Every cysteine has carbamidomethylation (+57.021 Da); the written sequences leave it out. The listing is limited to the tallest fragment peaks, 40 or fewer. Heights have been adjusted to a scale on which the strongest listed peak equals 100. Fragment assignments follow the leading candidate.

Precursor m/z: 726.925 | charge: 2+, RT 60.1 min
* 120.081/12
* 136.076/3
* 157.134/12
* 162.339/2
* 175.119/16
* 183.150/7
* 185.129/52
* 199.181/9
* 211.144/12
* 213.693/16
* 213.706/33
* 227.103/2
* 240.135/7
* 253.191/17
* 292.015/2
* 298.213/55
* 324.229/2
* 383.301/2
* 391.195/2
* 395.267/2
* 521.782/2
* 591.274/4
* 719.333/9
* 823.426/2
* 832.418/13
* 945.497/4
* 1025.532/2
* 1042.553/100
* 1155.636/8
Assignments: y1 175.119 | y3 391.195 | y5 591.274 | y6 719.333 | y7 832.418 | y8 945.497 | y9 1042.553 | y9(2+) 521.782 | y10 1155.636 | b2 185.129 | b3 298.213 | y9-17 1025.532 | a2 157.134 | internal-LP-28 183.150 | internal-LP 211.144 | internal-LLP 324.229 | internal-ALLP 395.267
Shortlist:
1. IALLPLLQAETDR (0.99)
PTMs: none
Molecular formula: C65H113N17O20
Calculated mass: 1451.8348 Da
Bonds covered: 9 of 12
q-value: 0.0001
Taxon: Homo sapiens
Measured neutral mass: 1451.835 Da

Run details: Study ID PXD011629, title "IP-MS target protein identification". The digestion used trypsin. Ions fragmented via HCD.